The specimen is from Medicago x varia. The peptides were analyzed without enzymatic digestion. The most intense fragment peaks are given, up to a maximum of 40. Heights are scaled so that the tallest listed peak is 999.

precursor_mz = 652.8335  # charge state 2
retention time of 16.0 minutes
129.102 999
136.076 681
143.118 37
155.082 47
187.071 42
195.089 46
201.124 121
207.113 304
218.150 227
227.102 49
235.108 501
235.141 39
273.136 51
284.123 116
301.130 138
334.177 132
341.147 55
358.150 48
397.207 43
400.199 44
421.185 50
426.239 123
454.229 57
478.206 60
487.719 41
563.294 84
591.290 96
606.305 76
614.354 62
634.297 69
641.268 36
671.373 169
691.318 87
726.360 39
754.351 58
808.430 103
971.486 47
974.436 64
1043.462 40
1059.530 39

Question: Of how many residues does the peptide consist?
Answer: It has 12 residues.

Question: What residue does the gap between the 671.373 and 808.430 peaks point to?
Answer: Subtraction gives 137.057, which matches the residue mass of histidine (H) (137.059).

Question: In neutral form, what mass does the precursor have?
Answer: (m/z − 1.00728) × 2 = 1303.652 Da.

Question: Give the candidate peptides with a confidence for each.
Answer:
1. YAVYHGPEGLKA 99%

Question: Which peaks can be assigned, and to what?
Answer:
| m/z | ion |
|---|---|
| 218.150 | y2 |
| 614.354 | y6 |
| 671.373 | y7 |
| 808.430 | y8 |
| 971.486 | y9 |
| 235.108 | b2 |
| 334.177 | b3 |
| 634.297 | b5 |
| 691.318 | b6 |
| 974.436 | b9 |
| 487.719 | b9^2+ |
| 201.124 | y2-NH3 |
| 207.113 | a2 |
| 606.305 | a5 |
| 155.082 | int. GP |
| 187.071 | int. EG |
| 195.089 | int. HG |
| 227.102 | int. PE |
| 273.136 | int. YH-CO |
| 284.123 | int. GPE |
| 301.130 | int. YH |
| 341.147 | int. GPEG |
| 358.150 | int. YHG |
| 397.207 | int. PEGL |
| 400.199 | int. VYH |
| 421.185 | int. HGPE |
| 136.076 | Imm-Y |

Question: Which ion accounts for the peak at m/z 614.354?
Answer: Identity of m/z 614.354: y6 - the last 6 residues (PEGLKA), charge 1+.